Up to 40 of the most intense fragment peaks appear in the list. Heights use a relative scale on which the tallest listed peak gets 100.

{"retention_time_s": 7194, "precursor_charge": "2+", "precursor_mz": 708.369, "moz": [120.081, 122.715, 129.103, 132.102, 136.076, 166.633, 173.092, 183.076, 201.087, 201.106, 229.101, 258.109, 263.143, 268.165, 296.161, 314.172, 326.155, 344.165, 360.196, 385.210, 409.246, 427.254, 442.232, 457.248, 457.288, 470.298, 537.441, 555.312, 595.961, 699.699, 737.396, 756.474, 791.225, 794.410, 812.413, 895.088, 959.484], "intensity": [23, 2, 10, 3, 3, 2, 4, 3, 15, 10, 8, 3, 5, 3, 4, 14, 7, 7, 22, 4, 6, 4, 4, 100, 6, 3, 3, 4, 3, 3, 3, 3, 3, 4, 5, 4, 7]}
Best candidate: EALLAGAEGFPPML
Posterior probability: 0.99
Molecular formula: C65H102N14O19S | Calculated monoisotopic mass: 1414.7166 Da | Matched intensity: 79% | Cleavages seen: 9 of 13 | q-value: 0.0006 | Stretches of unproven order: E1-A2, A5-G6, A7-G9
Labelled peaks: y1 at 132.102; y2 at 263.143; y3 at 360.196; y4 at 457.248; b2 at 201.087; b3 at 314.172; b4 at 427.254; b6 at 555.312; b9 at 812.413; b10 at 959.484; b2-H2O at 183.076; b3-H2O at 296.161; b4-H2O at 409.246; b9-H2O at 794.410; a2 at 173.092; PM-CO internal at 201.106; PM internal at 229.101; GAE internal at 258.109; PPM internal at 326.155; imm F at 120.081

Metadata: Peptides were produced with Asp-N as the protease. Acquired on Orbitrap Exploris 480 with HCD.